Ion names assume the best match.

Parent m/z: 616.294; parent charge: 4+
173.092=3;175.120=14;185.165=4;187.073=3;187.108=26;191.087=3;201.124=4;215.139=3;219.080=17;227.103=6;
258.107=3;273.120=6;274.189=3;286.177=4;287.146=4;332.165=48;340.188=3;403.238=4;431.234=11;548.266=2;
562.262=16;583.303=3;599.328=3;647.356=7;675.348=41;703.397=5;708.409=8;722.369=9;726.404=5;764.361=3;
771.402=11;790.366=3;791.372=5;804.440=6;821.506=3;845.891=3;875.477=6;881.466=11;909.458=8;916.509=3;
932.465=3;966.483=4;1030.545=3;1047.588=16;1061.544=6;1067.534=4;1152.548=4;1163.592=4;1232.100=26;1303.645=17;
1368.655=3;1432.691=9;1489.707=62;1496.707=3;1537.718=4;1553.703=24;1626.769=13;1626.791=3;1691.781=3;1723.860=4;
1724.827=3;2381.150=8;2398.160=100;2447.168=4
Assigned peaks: 175.120 y1; 722.369 y6; 1163.592 y10; 1496.707 y13; 1553.703 y14; 845.891 y15++; 562.262 b4; 675.348 b5; 909.458 b7; 966.483 b8; 548.266 b9++; 1152.548 b10; 1303.645 y12-CH4SO; 1432.691 y13-CH4SO; 1489.707 y14-CH4SO; 1626.769 y15-CH4SO; 273.120 b4-NH3++; 647.356 a5; 881.466 a7; 340.188 int ELP
Best hit: FREELPHGEGM[+15.9949]GPMRPYGVMR (confidence 0.85); FREELPHGEGMGPM[+15.9949]RPYGVMR (confidence 0.10)
Same sequence; the site is what is uncertain.
Mods: oxidation on M11 | Bond coverage: 10 of 20 | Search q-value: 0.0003 | Measured neutral mass: 2461.147 Da

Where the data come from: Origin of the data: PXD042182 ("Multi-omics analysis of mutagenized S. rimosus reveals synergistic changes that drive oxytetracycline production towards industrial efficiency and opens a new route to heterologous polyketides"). Sampled organism(s): Streptomyces rimosus subsp. rimosus. Sample details: material: cells. The peptides come from proteins digested with trypsin. MS used: Q Exactive HF. Fragments with a clear isotope pattern were recalculated as singly charged ions.